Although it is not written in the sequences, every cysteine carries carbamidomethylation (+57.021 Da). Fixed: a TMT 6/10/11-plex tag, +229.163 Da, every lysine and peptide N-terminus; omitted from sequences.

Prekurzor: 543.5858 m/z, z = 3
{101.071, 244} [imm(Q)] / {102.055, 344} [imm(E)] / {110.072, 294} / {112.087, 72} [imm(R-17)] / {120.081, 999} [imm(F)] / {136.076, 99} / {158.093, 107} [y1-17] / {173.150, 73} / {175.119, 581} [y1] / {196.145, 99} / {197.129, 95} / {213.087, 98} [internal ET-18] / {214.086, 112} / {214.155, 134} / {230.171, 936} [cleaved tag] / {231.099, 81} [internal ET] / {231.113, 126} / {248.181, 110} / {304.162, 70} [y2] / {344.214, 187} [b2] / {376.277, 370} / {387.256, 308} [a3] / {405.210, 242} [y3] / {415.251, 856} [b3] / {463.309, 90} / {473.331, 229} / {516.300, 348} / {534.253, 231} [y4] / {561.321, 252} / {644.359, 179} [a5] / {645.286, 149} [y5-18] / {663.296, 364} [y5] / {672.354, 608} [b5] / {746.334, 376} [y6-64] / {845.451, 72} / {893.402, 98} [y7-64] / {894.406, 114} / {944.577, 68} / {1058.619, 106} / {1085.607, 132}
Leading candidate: GGAEQFM[Oxidation]EETER
Reliability: 0.99
Alternatives: none
Molecular formula: C64[13C]4H106N17[15N]O26S; Share of listed intensity explained: 71%; Precursor neutral mass: 1627.736 Da

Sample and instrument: Origin (species): Homo sapiens. Sample conditions: strain: iPSC line with NKX2-1 GFP and SFTPC tdTomato reporters; material: iPSC-derived alveolar epithelial type 2 cells; genotype: doxycycline-inducible KRAS G12D in AAVS1; extract: whole proteome; tmt mix: doxycycline vs vehicle. Peptides were produced with trypsin as the protease. Spectra from Q Exactive HF-X. The software merged each recognised isotope cluster into one peak at charge 1.